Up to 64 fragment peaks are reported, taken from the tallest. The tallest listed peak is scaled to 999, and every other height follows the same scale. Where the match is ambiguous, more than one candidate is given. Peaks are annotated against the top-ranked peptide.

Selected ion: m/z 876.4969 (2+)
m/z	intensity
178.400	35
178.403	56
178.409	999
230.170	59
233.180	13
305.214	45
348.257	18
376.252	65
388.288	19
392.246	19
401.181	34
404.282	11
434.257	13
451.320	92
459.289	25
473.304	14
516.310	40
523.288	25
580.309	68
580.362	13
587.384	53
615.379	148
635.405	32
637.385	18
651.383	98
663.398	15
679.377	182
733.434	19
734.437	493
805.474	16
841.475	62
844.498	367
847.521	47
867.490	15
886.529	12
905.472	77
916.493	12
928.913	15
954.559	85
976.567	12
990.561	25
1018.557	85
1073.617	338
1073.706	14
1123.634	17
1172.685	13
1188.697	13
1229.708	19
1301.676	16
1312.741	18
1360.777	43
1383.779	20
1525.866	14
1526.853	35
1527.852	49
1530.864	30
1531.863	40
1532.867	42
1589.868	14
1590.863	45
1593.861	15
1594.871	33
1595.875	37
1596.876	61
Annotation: 451.320 is y1 +K(tmtpro), 580.362 is y2 +E, 637.385 is y3 +G, 734.437 is y4 +P, 847.521 is y5 +I, 976.567 is y6 +E, 1073.617 is y7 +P, 1172.685 is y8 +V, 1229.708 is y9 +G, 376.252 is b1 +(tmtpro)-A, 523.288 is b2 +M(ox), 580.309 is b3 +G, 679.377 is b4 +V, 905.472 is b6 +PE, 1018.557 is b7 +I, 1301.676 is b10 +PGE, 1312.741 is y10-CH4SO, 459.289 is b2-CH4SO, 516.310 is b3-CH4SO, 615.379 is b4-CH4SO, 841.475 is b6-CH4SO, 954.559 is b7-CH4SO, 348.257 is a1, 651.383 is a4, 990.561 is a7, 844.498 is p-CH4SO++, 867.490 is p-H2O++, 305.214 is cleaved tag
Candidates, best first:
  (tmtpro)-AM(ox)GVPEIPGEK(tmtpro) (prob. 0.99)
Modified residues: a TMTpro tag on the N-terminus, oxidation on M2 and a TMTpro tag on K11; Formula: C65[13C]14H132N14[15N]4O23S; Calculated mass: 1750.9785 Da; Mass error: +0.5 ppm; Intensity explained: 56%; Bonds covered: 10 of 10; Measured neutral mass: 1750.979 Da; Peptide ends: one end was not made by the enzyme; Stretches of unproven order: none

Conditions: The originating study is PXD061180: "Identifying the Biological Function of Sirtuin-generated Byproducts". Source organism: Homo sapiens. Sample conditions: strain: HCT116; material: cell lysate; extract: soluble fraction after 48-58 °C heat gradient; multiplexed treatments: water control, O-acetyl-ADP-ribose, ADP-ribose, nicotinamide, NAD, AMP (1 mM each). Proteins were cut into peptides with trypsin. Data were collected with HCD fragmentation on Orbitrap Fusion Lumos.